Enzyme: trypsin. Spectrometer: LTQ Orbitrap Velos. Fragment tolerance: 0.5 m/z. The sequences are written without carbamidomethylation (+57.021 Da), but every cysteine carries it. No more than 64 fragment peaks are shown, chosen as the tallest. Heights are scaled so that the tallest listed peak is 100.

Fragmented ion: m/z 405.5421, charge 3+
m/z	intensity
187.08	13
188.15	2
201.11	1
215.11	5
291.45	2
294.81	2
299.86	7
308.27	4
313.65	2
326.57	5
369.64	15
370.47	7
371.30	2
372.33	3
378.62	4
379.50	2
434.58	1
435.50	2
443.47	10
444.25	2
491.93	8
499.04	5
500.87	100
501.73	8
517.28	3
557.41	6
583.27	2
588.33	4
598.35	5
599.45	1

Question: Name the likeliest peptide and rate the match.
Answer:
#1 TLLDSSQHTGR, confident, 99%

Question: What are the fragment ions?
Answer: [(187.08, "a2"), (299.86, "y5(2+)"), (443.47, "b4"), (491.93, "y9-18(2+) or b9(2+)"), (500.87, "y9(2+)"), (557.41, "y10(2+)"), (598.35, "y5"), (599.45, "y5 13C")]

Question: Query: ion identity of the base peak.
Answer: m/z 500.87 is y9(2+): the last 9 residues (LDSSQHTGR), charge 2+.